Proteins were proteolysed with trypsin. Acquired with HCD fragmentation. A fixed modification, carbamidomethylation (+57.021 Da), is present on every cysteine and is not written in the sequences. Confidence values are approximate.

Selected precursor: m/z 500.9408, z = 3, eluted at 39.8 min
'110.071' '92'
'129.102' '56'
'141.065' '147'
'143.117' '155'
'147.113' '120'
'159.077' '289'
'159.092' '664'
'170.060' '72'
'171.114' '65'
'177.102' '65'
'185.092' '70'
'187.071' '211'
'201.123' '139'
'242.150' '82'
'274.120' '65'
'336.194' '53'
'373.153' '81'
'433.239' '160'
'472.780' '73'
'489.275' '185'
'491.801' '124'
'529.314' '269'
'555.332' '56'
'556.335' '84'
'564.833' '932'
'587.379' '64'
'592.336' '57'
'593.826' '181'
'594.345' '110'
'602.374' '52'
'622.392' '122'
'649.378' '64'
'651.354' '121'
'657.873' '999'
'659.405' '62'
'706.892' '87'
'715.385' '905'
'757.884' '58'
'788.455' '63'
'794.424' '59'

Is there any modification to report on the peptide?
No.

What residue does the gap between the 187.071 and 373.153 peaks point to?
Peak-to-peak difference 186.082; matches tryptophan (W), residue mass 186.079.

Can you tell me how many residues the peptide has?
Peptide length = 12 residues.

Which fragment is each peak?
y1-H2O 129.102
y1 147.113
a2 159.077
immonium W 159.092
b2 187.071
b3 373.153
y7++ 472.780
y4 489.275
y8++ 529.314
y9++ 564.833
y10++ 657.873
y11++ 715.385
y6 788.455

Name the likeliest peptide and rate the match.
ADWALRWIADRK
Estimated probability: 99%

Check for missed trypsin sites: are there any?
Yes, 2; the enzyme did not cut after R6 and R11.

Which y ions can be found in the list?
y1, y4, y6, y7, y8, y9, y10 and y11.

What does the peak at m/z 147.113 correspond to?
The ion observed at m/z 147.113 is y1. It represents the last residue (K), charge 1+.

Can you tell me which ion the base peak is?
m/z 657.873 is identified as y10++, representing the last 10 residues (WALRWIADRK), charge 2+.